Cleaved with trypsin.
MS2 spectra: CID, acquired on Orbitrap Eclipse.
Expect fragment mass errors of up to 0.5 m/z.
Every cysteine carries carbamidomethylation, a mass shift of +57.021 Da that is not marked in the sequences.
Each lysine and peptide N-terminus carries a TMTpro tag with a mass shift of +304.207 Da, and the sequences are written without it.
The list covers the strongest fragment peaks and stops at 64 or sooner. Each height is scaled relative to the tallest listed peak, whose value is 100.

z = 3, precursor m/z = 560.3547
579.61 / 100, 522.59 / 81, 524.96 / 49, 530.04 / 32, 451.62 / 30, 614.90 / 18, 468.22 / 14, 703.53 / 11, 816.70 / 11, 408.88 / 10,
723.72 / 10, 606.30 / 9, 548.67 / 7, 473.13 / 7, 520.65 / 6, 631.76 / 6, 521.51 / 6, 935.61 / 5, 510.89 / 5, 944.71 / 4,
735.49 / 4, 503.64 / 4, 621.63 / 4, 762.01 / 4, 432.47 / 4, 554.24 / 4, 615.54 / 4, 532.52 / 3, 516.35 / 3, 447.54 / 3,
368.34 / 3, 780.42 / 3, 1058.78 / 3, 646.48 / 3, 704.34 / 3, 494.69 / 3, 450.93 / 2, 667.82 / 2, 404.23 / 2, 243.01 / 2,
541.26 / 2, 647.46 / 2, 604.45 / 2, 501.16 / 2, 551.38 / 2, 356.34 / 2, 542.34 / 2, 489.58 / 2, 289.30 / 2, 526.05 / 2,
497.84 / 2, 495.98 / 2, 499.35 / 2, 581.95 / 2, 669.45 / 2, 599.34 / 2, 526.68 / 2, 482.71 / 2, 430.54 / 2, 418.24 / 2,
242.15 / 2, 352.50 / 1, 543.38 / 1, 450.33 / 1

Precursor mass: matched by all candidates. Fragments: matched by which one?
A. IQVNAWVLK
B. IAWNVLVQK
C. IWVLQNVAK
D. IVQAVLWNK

C; IWVLQNVAK. b and y ions matched in the spectrum: 3 for A, 5 for B, 13 for C and 6 for D.

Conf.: very strong
Fragment ions: y4^2+ (368.34), b4^2+ (408.88), y5^2+ (432.47), y1 (451.62), b5^2+ (473.13), y2 (522.59), b6^2+ (530.04), b7^2+ (579.61), b2 (604.45), b8-H2O^2+ (606.30), b8^2+ (614.90), y3 (621.63), y8^2+ (631.76), b3 (703.53), b3 isotope (704.34), y4 (735.49), b4 (816.70), b5 (944.71), b6 (1058.78)